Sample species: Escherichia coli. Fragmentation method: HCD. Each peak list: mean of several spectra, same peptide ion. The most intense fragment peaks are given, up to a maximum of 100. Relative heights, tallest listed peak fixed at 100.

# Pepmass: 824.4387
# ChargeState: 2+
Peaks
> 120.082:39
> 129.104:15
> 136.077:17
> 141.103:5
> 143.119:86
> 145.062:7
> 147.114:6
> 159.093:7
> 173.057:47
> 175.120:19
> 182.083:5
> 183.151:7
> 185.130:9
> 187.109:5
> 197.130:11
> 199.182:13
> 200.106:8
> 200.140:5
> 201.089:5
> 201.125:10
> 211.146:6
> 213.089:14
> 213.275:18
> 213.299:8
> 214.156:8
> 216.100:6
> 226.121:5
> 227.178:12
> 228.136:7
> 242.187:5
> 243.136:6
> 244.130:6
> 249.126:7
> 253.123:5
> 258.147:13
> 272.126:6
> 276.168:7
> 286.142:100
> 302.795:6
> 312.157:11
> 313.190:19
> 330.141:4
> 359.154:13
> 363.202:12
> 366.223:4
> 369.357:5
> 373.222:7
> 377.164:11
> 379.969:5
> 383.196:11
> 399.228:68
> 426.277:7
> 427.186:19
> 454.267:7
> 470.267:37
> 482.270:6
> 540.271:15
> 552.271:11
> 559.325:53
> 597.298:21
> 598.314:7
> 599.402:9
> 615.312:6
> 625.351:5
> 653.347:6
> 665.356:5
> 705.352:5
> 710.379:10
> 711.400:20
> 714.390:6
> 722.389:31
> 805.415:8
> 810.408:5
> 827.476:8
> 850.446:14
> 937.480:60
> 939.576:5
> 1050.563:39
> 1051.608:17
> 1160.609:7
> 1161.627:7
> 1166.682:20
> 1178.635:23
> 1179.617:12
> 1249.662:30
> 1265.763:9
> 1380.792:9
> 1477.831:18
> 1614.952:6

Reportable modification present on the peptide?
Yes, as follows: carbamylation on the N-terminus.

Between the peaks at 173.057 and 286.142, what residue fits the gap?
A residue mass of 113.084, that of leucine or isoleucine (L/I), matches the observed gap of 113.085.

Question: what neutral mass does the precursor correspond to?
That works out to 1646.863 Da: (m/z − 1.00728) × 2.

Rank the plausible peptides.
[Carbamyl]-EILAQLSQYPVSTR
Reliability: 0.99
Other candidates: none

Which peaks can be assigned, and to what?
136.08 → Imm-Y
145.06 → a1+
173.06 → b1+
175.12 → y1+
185.13 → internal-LA
187.11 → internal-VS
197.13 → internal-PV
199.18 → internal-IL-CO
200.11 → internal-AQ
201.13 → internal-LS
216.10 → internal-SQ
227.18 → internal-IL
258.15 → a2+
276.17 → y2+
286.14 → b2+
313.19 → internal-LAQ
363.20 → y3+
399.23 → b3+
426.28 → internal-ILAQ
470.27 → b4+
559.33 → y5+
705.35 → y6-NH3+
711.40 → b6+
722.39 → y6+
850.45 → y7+
937.48 → y8+
1050.56 → y9+
1160.61 → y10-H2O+
1161.63 → y10-H2O+ isotope
1178.64 → y10+
1249.66 → y11+

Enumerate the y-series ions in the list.
y1, y2, y3, y5, y6, y7, y8, y9, y10 and y11.

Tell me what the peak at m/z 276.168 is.
The signal at m/z 276.168 is annotated y2+: the last 2 residues (TR), charge 1+.